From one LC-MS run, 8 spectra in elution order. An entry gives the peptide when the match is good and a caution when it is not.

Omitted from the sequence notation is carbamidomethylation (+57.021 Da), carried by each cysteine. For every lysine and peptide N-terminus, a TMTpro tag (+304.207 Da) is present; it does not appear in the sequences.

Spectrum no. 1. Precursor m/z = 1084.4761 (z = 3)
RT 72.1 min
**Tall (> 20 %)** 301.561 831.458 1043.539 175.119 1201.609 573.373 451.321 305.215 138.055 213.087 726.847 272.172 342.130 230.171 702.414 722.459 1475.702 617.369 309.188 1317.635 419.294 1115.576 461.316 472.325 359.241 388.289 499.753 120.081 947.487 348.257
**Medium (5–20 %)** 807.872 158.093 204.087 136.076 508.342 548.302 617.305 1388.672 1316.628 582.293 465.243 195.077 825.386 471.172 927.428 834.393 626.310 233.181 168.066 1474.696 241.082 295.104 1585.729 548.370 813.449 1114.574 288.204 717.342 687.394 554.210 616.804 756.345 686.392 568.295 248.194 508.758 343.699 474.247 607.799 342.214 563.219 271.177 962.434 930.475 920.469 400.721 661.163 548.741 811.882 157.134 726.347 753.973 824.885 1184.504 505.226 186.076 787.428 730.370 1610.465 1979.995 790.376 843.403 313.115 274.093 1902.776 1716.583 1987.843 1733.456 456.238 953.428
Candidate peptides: {"RSS[Phospho]SNES[Phospho]FSSNQSADSAPDEETLALR picked at isotope +2": "outside chance", "RSS[Phospho]SNESFS[Phospho]SNQSADSAPDEETLALR picked at isotope +2": "outside chance", "RSS[Phospho]SNESFSS[Phospho]NQSADSAPDEETLALR picked at isotope +2": "outside chance", "RS[Phospho]SSNES[Phospho]FSSNQSADSAPDEETLALR picked at isotope +2": "outside chance"}
These differ only in where the modification sits.
Ion assignments for the leading candidate:
y1 +R: 175.119
y2 +L: 288.204
y3 +A: 359.241
y4 +L: 472.325
y5 +T: 573.373
y6 +E: 702.414
y7 +E: 831.458
y9 +PD: 1043.539
y10 +A: 1114.574
y11 +S: 1201.609
y12 +D: 1316.628
y14 +SA: 1474.696
b1 +R: 461.316
y1-NH3: 158.093
y2-NH3: 271.177
y3-NH3: 342.214
y7-H2O: 813.449
y15-NH3: 1585.729
b3-H3PO4: 617.369
b3-H3PO4++: 309.188
b6-H3PO4: 947.487
b6-H3PO4++: 474.247
PDE internal: 342.130
PDEE internal: 471.172
imm F: 120.081
cleaved tag: 305.215
y10 13C: 1115.576
y12 13C: 1317.635
y14 13C: 1475.702

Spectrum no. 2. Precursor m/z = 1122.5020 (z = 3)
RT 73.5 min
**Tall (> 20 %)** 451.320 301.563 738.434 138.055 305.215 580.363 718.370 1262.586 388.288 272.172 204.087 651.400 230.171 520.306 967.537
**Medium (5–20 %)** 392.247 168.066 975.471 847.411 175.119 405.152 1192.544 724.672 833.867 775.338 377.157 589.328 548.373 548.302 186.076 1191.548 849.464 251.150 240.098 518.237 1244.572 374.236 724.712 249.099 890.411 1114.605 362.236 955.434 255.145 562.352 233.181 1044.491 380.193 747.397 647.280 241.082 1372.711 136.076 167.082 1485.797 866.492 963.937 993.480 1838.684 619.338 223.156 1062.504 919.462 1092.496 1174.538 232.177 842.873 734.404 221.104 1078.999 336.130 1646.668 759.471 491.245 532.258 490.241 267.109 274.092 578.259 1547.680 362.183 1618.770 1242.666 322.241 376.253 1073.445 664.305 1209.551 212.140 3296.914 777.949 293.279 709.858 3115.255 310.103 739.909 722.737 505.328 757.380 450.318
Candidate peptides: {"SQS[Phospho]EEQSEAS[Phospho]SEHLEQFTQSAEK picked at isotope +1": "favoured", "SQS[Phospho]EEQSEASS[Phospho]EHLEQFTQSAEK picked at isotope +1": "outside chance"}
These differ only in where the modification sits.
Ion assignments for the leading candidate:
y1 +K: 451.320
y2 +E: 580.363
y3 +A: 651.400
y4 +S: 738.434
y5 +Q: 866.492
y6 +T: 967.537
y7 +F: 1114.605
y8 +Q: 1242.666
y13++: 919.462
b1 +S: 392.247
b2 +Q: 520.306
b6: 1073.445
y2-H2O: 562.352
y5-NH3: 849.464
b3-H3PO4: 589.328
b4-H3PO4: 718.370
b5-H3PO4: 847.411
b6-H3PO4: 975.471
b7-H3PO4: 1062.504
b8-H3PO4: 1191.548
b9-H3PO4: 1262.586
EHL-H2O internal: 362.183
EHL internal: 380.193
cleaved tag: 305.215
b8-H3PO4 13C: 1192.544

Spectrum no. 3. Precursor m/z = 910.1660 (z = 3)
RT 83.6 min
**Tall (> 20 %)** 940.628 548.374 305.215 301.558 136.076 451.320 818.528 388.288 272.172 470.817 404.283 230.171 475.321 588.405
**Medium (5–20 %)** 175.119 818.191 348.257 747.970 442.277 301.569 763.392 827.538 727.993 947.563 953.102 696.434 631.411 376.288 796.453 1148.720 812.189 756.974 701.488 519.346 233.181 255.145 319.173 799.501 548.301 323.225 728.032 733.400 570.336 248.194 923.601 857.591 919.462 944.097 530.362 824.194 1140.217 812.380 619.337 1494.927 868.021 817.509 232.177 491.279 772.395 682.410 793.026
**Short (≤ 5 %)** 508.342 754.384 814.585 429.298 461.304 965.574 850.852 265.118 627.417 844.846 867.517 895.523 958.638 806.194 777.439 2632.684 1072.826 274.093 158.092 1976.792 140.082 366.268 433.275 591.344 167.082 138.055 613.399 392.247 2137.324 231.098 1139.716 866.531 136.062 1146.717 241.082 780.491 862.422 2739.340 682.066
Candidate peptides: {"VAIIRT[Phospho]PPKS[Phospho]PAT[Phospho]PK": "secure"}
Formula: C96[13C]21H204N23[15N]6O37P3
Order not shown by the fragments: T6-T13
Ion assignments:
y1 +K: 451.320
y2 +P: 548.374
b1 +V: 404.283
b2 +A: 475.321
b3 +I: 588.405
b4 +I: 701.488
b5 +R: 857.591
b5++: 429.298
y2-H2O: 530.362
y3-H3PO4: 631.411
y5-H3PO4: 799.501
b6-H3PO4: 940.628
b6-H3PO4++: 470.817
b7-H3PO4++: 519.346
b10-H3PO4++: 867.517
a1: 376.288
PPK internal: 627.417
cleaved tag: 305.215
b10-H3PO4++ 13C: 868.021

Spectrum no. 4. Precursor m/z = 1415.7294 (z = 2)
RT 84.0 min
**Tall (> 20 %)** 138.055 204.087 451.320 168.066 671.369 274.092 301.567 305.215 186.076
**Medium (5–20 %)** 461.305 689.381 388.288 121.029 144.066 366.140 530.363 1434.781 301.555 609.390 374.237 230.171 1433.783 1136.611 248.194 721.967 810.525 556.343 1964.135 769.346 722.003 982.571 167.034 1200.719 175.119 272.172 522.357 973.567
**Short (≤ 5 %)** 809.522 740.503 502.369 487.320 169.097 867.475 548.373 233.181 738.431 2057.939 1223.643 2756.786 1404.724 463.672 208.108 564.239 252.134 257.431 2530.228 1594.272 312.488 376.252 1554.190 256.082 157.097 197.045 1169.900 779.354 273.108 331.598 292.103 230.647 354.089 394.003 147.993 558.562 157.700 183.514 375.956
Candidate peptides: {"S[Phospho]LS[Phospho]DPKPLSPTAEESAK picked at isotope +1": "probable"}
Formula: C99[13C]21H202N22[15N]6O44P2
Order not shown by the fragments: S1-K6, P7-L8, P10-A12
Ion assignments:
y1 +K: 451.320
y2 +A: 522.357
y3 +S: 609.390
y4 +E: 738.431
y5 +E: 867.475
y8 +PTA: 1136.611
y9 +S: 1223.643
y11 +PL: 1433.783
y13-NH3++: 973.567
b2-H3PO4: 487.320
b4-H3PO4: 769.346
cleaved tag: 305.215
y11 13C: 1434.781

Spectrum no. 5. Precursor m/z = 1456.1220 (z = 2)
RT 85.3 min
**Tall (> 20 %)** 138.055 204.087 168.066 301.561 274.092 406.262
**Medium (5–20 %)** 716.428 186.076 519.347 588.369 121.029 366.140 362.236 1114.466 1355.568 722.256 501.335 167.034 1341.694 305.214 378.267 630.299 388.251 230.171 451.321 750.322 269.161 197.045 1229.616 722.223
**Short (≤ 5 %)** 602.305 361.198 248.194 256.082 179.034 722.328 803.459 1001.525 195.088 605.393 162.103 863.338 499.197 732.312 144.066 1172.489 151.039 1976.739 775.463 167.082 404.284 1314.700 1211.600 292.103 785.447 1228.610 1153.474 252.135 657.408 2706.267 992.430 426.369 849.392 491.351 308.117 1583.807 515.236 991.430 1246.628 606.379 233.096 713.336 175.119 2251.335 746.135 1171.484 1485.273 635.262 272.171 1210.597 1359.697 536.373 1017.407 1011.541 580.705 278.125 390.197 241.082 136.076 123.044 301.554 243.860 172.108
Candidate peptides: {"TLSQS[Phospho]SESGT[Phospho]LPSGPPGHTMEVSC picked at isotope +1": "outside chance", "TLS[Phospho]QSSESGT[Phospho]LPSGPPGHTMEVSC picked at isotope +1": "outside chance", "TLSQSS[Phospho]ESGT[Phospho]LPSGPPGHTMEVSC picked at isotope +1": "outside chance", "TLSQSSES[Phospho]GT[Phospho]LPSGPPGHTMEVSC picked at isotope +1": "outside chance"}
These differ only in where the modification sits.
Ion assignments for the leading candidate:
y7: 863.338
y9 +PG: 1017.407
y10 +P: 1114.466
y11 +G: 1171.484
y13 +PS: 1355.568
b1 +T: 406.262
b2 +L: 519.347
b3 +S: 606.379
y11-H2O: 1153.474
b2-H2O: 501.335
b3-H2O: 588.369
b4-H2O: 716.428
b5-H3PO4: 803.459
a1: 378.267
a2: 491.351
cleaved tag: 305.214
y11 13C: 1172.489

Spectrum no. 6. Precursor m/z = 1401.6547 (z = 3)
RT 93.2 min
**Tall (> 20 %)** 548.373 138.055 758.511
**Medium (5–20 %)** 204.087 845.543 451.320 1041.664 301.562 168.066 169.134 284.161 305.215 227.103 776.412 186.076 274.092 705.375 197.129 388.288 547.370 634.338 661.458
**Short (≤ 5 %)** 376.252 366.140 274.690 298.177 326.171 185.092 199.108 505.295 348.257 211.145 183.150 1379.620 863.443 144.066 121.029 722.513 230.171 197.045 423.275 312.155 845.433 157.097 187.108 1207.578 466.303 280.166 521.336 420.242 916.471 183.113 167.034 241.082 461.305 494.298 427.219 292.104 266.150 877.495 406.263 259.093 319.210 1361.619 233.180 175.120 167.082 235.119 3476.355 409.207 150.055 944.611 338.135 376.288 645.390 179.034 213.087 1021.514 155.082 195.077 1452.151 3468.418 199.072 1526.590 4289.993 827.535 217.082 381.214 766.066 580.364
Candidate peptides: {"AEEAASASADGDPSGEEEEPEVTSS[Phospho]DTGAPVSPLPK picked at isotope +1": "outside chance", "AEEAASASADGDPSGEEEEPEVTS[Phospho]SDTGAPVSPLPK picked at isotope +1": "outside chance", "AEEAASASADGDPSGEEEEPEVTSSDT[Phospho]GAPVSPLPK picked at isotope +1": "outside chance", "AEEAASASADGDPS[Phospho]GEEEEPEVTSSDTGAPVSPLPK picked at isotope +1": "outside chance"}
These differ only in where the modification sits.
Ion assignments for the leading candidate:
y1 +K: 451.320
y2 +P: 548.373
y2++: 274.690
y3 +L: 661.458
y4 +P: 758.511
y5 +S: 845.543
y5++: 423.275
y6 +V: 944.611
y7 +P: 1041.664
y7++: 521.336
b1 +A: 376.252
b2 +E: 505.295
b3 +E: 634.338
b4 +A: 705.375
b5 +A: 776.412
b6 +S: 863.443
b8 +AS: 1021.514
b10 +AD: 1207.578
b12 +GD: 1379.620
y5-H2O: 827.535
b6-H2O: 845.433
b7-H2O: 916.471
b12-H2O: 1361.619
a1: 348.257
PS-CO internal: 157.097
PS-H2O internal: 167.082
PV-CO internal: 169.134
PL-CO internal: 183.150
PS internal: 185.092
VS internal: 187.108
PV internal: 197.129
DT-H2O internal: 199.072
EP-CO internal: 199.108
PL internal: 211.145
DP internal: 213.087
DT internal: 217.082
EP internal: 227.103
EE-H2O internal: 241.082
EE internal: 259.093
PVS-H2O internal: 266.150
SPL-H2O internal: 280.166
PVS internal: 284.161
SPL internal: 298.177
PEV internal: 326.171
PVSP internal: 381.214
PEVT internal: 427.219
PVSPL internal: 494.298
cleaved tag: 305.215

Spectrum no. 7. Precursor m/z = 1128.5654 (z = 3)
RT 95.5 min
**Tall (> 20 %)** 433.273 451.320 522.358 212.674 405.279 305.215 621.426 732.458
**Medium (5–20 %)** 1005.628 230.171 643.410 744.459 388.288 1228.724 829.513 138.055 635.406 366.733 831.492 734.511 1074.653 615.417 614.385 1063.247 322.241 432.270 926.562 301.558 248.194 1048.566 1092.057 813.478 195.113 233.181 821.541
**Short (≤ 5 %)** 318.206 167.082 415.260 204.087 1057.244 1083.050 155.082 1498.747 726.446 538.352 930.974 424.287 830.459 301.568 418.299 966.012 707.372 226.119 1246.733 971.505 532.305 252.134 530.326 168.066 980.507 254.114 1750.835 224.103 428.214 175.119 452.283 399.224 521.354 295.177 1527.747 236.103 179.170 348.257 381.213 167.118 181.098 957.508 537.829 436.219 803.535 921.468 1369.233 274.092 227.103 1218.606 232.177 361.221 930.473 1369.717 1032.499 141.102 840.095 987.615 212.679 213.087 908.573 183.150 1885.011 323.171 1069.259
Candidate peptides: {"QPLTSPGS[Phospho]VSSSRDSSVPGS[Phospho]PSSIVAK picked at isotope +1": "outside chance", "QPLTSPGSVSSSRDSS[Phospho]VPGS[Phospho]PSSIVAK picked at isotope +1": "outside chance", "QPLTSPGSVS[Phospho]SSRDSSVPGS[Phospho]PSSIVAK picked at isotope +1": "outside chance", "QPLTSPGSVSSSRDS[Phospho]SVPGS[Phospho]PSSIVAK picked at isotope +1": "outside chance"}
These differ only in where the modification sits.
Ion assignments for the leading candidate:
y1 +K: 451.320
y2 +A: 522.358
y3 +V: 621.426
y4 +I: 734.511
y5 +S: 821.541
y6 +S: 908.573
y7 +P: 1005.628
b1 +Q: 433.273
b2 +P: 530.326
b3 +L: 643.410
b4 +T: 744.459
b5 +S: 831.492
y5-H2O: 803.535
y7-H2O: 987.615
y8-H3PO4: 1074.653
y8-H3PO4++: 537.829
y10-H3PO4: 1228.724
b4-H2O: 726.446
b5-H2O: 813.478
b16-H3PO4++: 930.473
a1: 405.279
a3: 615.417
PG internal: 155.082
PLTS internal: 399.224
cleaved tag: 305.215
b16-H3PO4++ 13C: 930.974

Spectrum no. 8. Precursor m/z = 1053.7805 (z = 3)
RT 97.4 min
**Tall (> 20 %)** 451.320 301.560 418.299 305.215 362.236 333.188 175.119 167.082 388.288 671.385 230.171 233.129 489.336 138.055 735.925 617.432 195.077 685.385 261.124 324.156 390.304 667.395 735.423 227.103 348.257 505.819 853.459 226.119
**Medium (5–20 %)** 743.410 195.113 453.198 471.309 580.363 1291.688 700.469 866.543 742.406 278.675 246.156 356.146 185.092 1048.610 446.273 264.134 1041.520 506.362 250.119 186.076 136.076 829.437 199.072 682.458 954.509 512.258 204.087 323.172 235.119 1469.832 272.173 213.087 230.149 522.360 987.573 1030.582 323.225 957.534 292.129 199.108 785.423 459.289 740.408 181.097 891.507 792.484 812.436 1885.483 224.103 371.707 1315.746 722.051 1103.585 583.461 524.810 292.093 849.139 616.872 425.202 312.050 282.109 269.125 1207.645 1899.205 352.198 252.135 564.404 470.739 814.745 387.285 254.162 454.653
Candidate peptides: {"GPPEGSETM[Oxidation]PYIDES[Phospho]PTMS[Phospho]PQLSAR picked at isotope +2": "outside chance", "GPPEGSET[Phospho]M[Oxidation]PYIDESPTMS[Phospho]PQLSAR picked at isotope +2": "outside chance", "GPPEGS[Phospho]ETM[Oxidation]PYIDESPTMS[Phospho]PQLSAR picked at isotope +2": "outside chance", "GPPEGSETM[Oxidation]PYIDESPT[Phospho]MS[Phospho]PQLSAR picked at isotope +2": "outside chance"}
These differ only in where the modification sits.
Ion assignments for the leading candidate:
y1 +R: 175.119
y2 +A: 246.156
y3 +S: 333.188
y4 +L: 446.273
y6 +PQ: 671.385
b1 +G: 362.236
b2 +P: 459.289
b4 +PE: 685.385
b5 +G: 742.406
b6 +S: 829.437
y7-H3PO4: 740.408
b8-H2O: 1041.520
imm Y: 136.076
cleaved tag: 305.215
b5 13C: 743.410

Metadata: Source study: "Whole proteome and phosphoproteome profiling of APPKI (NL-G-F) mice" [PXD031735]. Taxon: Mus musculus. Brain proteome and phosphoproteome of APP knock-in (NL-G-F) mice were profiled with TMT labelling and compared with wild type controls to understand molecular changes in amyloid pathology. Sample details: material: brain. Proteins were digested with trypsin. Instrument: Q Exactive HF (fragmentation by HCD).